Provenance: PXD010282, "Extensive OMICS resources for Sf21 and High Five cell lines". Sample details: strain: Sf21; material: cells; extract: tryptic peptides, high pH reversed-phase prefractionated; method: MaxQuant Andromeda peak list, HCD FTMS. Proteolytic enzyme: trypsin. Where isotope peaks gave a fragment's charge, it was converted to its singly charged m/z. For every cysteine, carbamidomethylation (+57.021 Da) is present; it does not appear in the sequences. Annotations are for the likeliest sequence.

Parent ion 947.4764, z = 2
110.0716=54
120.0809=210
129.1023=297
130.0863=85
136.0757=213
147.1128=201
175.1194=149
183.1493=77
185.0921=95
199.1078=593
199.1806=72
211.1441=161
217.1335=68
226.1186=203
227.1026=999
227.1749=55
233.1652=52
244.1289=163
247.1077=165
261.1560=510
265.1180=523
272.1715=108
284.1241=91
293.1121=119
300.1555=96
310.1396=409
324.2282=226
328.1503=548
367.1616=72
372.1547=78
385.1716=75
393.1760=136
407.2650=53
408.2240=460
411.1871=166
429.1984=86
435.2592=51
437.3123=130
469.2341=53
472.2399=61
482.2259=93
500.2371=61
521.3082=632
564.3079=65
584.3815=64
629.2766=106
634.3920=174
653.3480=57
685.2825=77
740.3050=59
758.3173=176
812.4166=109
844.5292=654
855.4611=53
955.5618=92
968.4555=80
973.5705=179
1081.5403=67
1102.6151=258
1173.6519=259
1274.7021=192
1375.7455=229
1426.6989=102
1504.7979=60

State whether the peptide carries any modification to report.
No.

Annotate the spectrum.
147.11: y1, 261.16: y2, 408.22: y3, 521.31: y4, 634.39: y5, 844.53: y7, 973.57: y8, 1102.62: y9, 1173.65: y10, 1274.70: y11, 1375.75: y12, 1504.80: y13, 293.11: b2, 129.10: y1-H2O, 130.09: y1-NH3, 244.13: y2-NH3, 955.56: y8-H2O, 372.15: b3-H2O, 265.12: a2, 183.15: int. PL-CO, 199.11: int. PE-CO, 199.18: int. LI-CO, 211.14: int. PL, 227.10: int. PE, 227.17: int. LI, 310.14: int. PET-H2O, 324.23: int. PLI, 328.15: int. PET, 429.20: int. PETT, 437.31: int. PLIL, 500.24: int. PETTA, 584.38: int. PLILF, 629.28: int. PETTAE, 120.08: imm F, 136.08: imm Y

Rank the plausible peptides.
EYPETTAEEPLILFNK
Confidence: very strong, 99%

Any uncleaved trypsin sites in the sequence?
No missed sites.

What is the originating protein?
SFRICE_011917 (SFRICE_011917, A0A2H1WG89, Spodoptera frugiperda), residues 373 to 388 (other genes whose proteins hold it: 1).